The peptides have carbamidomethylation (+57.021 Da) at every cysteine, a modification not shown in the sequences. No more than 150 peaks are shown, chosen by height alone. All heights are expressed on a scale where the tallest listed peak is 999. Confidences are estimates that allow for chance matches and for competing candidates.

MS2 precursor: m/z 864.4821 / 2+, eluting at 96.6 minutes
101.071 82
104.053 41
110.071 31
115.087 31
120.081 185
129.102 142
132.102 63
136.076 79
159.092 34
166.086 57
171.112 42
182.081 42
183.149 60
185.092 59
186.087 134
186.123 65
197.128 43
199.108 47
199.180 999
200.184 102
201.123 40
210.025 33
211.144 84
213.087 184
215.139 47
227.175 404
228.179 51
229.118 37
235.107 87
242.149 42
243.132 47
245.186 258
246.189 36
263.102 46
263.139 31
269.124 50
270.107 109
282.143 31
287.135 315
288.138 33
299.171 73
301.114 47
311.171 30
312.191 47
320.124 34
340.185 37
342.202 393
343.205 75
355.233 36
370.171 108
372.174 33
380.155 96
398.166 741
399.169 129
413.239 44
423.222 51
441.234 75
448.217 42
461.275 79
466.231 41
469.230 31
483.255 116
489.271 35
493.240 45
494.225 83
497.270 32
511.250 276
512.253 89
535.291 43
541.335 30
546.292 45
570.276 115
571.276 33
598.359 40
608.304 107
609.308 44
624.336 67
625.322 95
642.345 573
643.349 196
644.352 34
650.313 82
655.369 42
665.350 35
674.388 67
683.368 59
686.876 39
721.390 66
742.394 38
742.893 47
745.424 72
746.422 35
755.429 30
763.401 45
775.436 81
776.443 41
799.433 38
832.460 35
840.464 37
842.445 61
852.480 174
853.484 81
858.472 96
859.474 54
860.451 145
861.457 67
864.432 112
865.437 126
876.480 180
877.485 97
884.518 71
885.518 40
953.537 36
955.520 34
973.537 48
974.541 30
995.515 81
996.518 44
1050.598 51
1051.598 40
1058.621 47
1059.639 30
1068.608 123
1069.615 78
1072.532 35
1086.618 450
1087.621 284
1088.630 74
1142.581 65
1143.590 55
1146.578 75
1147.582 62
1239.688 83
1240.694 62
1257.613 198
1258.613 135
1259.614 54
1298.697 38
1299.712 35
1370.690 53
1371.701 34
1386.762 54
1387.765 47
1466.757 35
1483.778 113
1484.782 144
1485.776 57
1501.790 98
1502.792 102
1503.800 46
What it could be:
1. LIDFGKTTPLPDGQIL (confidence 99%)
Elemental formula: C80H130N18O24; Error: -0.5 ppm; Matched intensity: 70%; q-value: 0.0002; Protein match: Inositol-trisphosphate 3-kinase A (ITPKA, P23677); Position in protein: 414-429; Neutral mass: 1726.950 Da
Fragment matches:
199.180: a2
398.166: int(PDGQ)
642.345: y6
1086.618: b10
227.175: b2
342.202: b3
1087.621: b10 13C
511.250: int(PDGQI)
245.186: y2
643.349: y6 13C
120.081: imm. F
213.087: int(PD)
876.480: b8
852.480: y8
1484.782: b14 13C
186.087: int(GQ)
399.169: int(PDGQ) 13C
1068.608: b10-H2O
1483.778: b14
270.107: int(PDG)
608.304: int(PLPDGQ)
1502.792: y14 13C
200.184: a2 13C
1501.790: y14
877.485: b8 13C
858.472: b8-H2O
625.322: y6-NH3
512.253: int(PDGQI) 13C
235.107: int(DF-CO)
211.144: int(PL)
1239.688: y12
101.071: imm. Q
775.436: b7
853.484: y8 13C
461.275: a4
1069.615: b10-H2O 13C
343.205: b3 13C
1088.630: b10 13C2
299.171: int(GQI)
624.336: y6-H2O
674.388: b6
186.123: int(GK)
132.102: y1
1240.694: y12 13C
183.149: int(PL-CO)
185.092: int(PD-CO)
1485.776: b14 13C2
859.474: b8-H2O 13C
1386.762: y13
228.179: b2 13C
423.222: int(PLPD)
973.537: b9
1058.621: a10
1387.765: y13 13C
742.893: b14++ 13C
312.191: int(TPL)
199.108: int(TP)
301.114: int(DGQ)
1503.800: y14 13C2
263.102: int(DF)
546.292: b5
609.308: int(PLPDGQ) 13C
413.239: y4-NH3
242.149: int(QI)
448.217: int(DFGK)
171.112: int(TP-CO)
776.443: b7 13C
201.123: int(ID-CO)
799.433: y15-NH3++
742.394: b14++
1298.697: b12
229.118: int(ID)
953.537: y9
355.233: y3-H2O
246.189: y2 13C
489.271: b4
1466.757: b14-NH3
1299.712: b12 13C
644.352: y6 13C2
320.124: int(DFG)
955.520: b9-H2O
755.429: y7
974.541: b9 13C

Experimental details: Species sampled: Homo sapiens. Sample details: material: prefrontal cortex, sarkosyl-insoluble filament extract; clinical group: FTLD-TDP type C; extract: sarkosyl-insoluble, chymotrypsin digest; fraction: 1. Proteolysis: chymotrypsin. Mass spectrometer Q Exactive Plus, fragmentation HCD.